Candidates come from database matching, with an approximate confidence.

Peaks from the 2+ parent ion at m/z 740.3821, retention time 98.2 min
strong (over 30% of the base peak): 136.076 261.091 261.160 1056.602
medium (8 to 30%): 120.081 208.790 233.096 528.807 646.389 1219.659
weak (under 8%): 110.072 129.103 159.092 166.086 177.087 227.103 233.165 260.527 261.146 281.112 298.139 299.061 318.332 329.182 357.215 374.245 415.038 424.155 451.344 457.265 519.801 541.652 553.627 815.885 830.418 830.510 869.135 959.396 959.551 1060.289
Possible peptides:
  MEYPEAITRLVTG - 99%
Calculated mass: 1478.7439 Da | Mass error: +3.9 ppm | Share of listed intensity explained: 58% | Bonds covered: 6 of 12 | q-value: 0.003 | Stretches of unproven order: M1-E2, A6-I7, T8-V11, T12-G13
Peak labels: {"177.087": "y2", "646.389": "y6", "830.510": "y8", "959.551": "y9", "1056.602": "y10", "528.807": "y10²⁺", "1219.659": "y11", "261.091": "b2", "424.155": "b3", "519.801": "y10-H2O²⁺", "233.096": "a2", "227.103": "int PE", "298.139": "int PEA", "136.076": "imm. Y"}

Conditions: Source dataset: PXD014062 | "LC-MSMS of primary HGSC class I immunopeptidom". The analysed material came from Homo sapiens. Which protease was used? None; the peptides were measured undigested. The mass spectrometer was Q Exactive HF.